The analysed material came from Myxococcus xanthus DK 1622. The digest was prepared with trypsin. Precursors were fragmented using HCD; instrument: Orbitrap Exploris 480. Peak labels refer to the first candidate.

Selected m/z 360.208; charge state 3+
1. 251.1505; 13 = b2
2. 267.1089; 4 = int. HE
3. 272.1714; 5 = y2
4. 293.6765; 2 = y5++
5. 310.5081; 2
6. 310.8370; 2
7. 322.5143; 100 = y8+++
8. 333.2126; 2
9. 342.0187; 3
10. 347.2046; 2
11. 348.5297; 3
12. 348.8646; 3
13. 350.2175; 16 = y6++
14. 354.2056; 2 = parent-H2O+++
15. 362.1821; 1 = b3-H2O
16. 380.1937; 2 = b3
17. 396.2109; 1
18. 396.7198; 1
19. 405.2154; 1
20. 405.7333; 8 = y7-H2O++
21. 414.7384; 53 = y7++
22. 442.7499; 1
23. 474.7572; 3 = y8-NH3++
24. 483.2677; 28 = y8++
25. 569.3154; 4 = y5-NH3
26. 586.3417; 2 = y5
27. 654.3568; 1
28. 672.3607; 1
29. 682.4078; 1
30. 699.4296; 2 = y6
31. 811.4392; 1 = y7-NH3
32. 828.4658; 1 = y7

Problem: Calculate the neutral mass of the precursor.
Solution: 1077.602 Da, obtained as 3 × (m/z − 1.00728).

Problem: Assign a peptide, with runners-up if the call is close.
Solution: LHELGTRPR - 99%